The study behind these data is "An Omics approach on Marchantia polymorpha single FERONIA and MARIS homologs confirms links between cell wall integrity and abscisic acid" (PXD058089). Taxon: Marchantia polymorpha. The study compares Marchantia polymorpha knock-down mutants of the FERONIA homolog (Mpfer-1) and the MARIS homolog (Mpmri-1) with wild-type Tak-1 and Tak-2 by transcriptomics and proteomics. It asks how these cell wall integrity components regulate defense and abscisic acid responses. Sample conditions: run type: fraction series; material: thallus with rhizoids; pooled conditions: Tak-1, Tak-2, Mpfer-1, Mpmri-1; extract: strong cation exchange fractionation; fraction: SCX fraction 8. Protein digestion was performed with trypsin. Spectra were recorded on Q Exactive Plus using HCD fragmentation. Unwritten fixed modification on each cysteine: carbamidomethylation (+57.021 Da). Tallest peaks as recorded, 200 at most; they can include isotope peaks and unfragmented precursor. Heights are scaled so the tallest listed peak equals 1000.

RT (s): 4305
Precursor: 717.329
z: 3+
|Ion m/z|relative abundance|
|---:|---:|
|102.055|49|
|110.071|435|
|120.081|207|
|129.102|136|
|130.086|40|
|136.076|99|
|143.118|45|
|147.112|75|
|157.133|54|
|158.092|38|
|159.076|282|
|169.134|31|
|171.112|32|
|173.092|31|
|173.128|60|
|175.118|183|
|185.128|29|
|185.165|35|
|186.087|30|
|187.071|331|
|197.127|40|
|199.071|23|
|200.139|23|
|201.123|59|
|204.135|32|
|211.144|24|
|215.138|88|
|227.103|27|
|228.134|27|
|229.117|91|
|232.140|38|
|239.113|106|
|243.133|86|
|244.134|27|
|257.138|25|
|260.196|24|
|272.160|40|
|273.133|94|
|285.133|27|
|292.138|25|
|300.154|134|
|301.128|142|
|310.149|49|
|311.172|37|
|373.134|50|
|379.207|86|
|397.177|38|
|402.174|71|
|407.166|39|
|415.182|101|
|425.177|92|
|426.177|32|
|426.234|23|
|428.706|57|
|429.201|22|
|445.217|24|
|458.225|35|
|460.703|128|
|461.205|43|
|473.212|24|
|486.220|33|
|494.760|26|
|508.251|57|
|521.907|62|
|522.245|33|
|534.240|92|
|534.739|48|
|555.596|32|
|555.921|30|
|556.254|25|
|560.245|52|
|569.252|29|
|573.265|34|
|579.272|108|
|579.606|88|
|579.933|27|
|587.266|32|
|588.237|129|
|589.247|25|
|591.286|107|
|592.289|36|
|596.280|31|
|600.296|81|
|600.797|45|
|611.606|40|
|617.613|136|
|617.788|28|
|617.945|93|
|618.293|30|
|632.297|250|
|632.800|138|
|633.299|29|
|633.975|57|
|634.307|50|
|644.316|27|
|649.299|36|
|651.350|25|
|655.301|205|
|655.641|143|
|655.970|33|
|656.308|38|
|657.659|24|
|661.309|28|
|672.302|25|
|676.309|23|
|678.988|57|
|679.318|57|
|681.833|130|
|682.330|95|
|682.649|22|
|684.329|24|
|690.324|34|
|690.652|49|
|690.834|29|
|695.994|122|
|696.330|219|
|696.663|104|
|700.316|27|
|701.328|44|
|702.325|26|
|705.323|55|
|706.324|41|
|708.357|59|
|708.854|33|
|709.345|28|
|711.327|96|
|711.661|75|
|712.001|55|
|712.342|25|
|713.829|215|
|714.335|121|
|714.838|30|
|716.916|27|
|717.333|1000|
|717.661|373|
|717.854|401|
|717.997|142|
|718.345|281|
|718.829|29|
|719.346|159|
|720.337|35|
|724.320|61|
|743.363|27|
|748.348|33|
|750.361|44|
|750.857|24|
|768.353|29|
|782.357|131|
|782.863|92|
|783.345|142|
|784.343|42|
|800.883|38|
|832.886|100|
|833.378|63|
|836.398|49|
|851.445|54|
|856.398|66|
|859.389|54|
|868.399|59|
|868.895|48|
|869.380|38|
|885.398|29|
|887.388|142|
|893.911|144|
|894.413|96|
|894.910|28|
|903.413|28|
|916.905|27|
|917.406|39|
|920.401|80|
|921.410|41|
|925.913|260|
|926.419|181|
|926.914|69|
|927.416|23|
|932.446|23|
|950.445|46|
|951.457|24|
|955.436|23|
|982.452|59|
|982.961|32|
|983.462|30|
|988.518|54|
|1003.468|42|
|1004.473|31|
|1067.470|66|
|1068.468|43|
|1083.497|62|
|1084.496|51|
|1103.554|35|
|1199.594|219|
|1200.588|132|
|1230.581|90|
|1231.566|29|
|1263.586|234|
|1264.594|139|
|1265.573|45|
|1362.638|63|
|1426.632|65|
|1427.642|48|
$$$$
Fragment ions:
ion	m/z
y1 +R	175.118
y3 +GF	379.207
y4 +E	508.251
y6 +QM(+15.99)	783.345
y7 +H	920.401
y7^2	460.703
y8 +F	1067.470
y8^2	534.240
y10 +PV	1263.586
y10^2	632.297
y11^2 +Y	713.829
y12^2 +H	782.357
y13^2 +T	832.886
y14^2 +A	868.399
y15^2 +D	925.913
y15^3	617.613
y16^2 +I	982.452
y16^3	655.301
y17^3 +A	678.988
b2 +DA	187.071
b3 +I	300.154
b4 +D	415.182
b5 +A	486.220
b6 +T	587.266
b7 +H	724.320
b8 +Y	887.388
b10 +PV	1083.497
b11 +F	1230.581
b13^2 +HQ	748.348
y1-NH3	158.092
y5-CH4SO	591.286
y6-CH4SO	719.346
y7-CH4SO	856.398
y7-CH4SO^2	428.706
y8-CH4SO	1003.468
y10-CH4SO	1199.594
y10-CH4SO^2	600.296
y11-CH4SO^2	681.833
y11-NH3^2	705.323
y12-CH4SO^2	750.361
y13-CH4SO^2	800.883
y14-CH4SO^2	836.398
y14-H2O^2	859.389
y15-CH4SO^2	893.911
y15-H2O^2	916.905
y15-NH3^2	917.406
b6-H2O	569.252
b8-H2O	869.380
a2	159.076
a3	272.160
a5	458.225
a7	696.330
precursor-CH4SO^3	695.994
precursor-H2O^3	711.327
internal AI-CO	157.133
internal PV-CO	169.134
internal AT	173.092
internal AI	185.128
internal PV	197.127
internal ID-CO	201.123
internal ID	229.117
internal TH	239.113
internal FH-CO	257.138
internal HY-CO	273.133
internal FH	285.133
internal ATH-H2O	292.138
internal HY	301.128
internal ATH	310.149
internal THY	402.174
internal DATH	425.177
internal ATHY	473.212
imm E	102.055
imm H	110.071
imm F	120.081
imm Y	136.076
internal DATH iso1	426.177
y7^2 iso1	461.205
y8^2 iso1	534.739
y5-CH4SO iso1	592.289
y10-CH4SO^2 iso1	600.797
y15^3 iso1	617.945
y10^2 iso1	632.800
y10^2 iso2	633.299
y16^3 iso1	655.641
y16^3 iso2	655.970
y16^3 iso3	656.308
y17^3 iso1	679.318
y11-CH4SO^2 iso1	682.330
precursor-H2O^3 iso1	711.661
precursor-H2O^3 iso2	712.001
precursor-H2O^3 iso3	712.342
y11^2 iso1	714.335
y11^2 iso2	714.838
y12-CH4SO^2 iso1	750.857
y12^2 iso1	782.863
y6 iso1	784.343
y14^2 iso1	868.895
y15-CH4SO^2 iso1	894.413
y15-CH4SO^2 iso2	894.910
y7 iso1	921.410
y15^2 iso1	926.419
y15^2 iso2	926.914
y15^2 iso3	927.416
y16^2 iso1	982.961
y16^2 iso2	983.462
y8-CH4SO iso1	1004.473
y8 iso1	1068.468
b10 iso1	1084.496
y10-CH4SO iso1	1200.588
y10 iso1	1264.594
Sequence: DAIDATHYPVFHQM(+15.99)EGFR, probability 99%
Modified residues: oxidation on M14
Chemical formula: C96H136N26O29S
Calculated monoisotopic mass: 2148.9687 Da
Cleavages seen: 15 of 17
Source protein: phenylalanine--tRNA ligase (AXG93_4102s1080, A0A176VW54)
Neutral mass: 2148.965 Da
Stretches of unproven order: P9-V10, G16-F17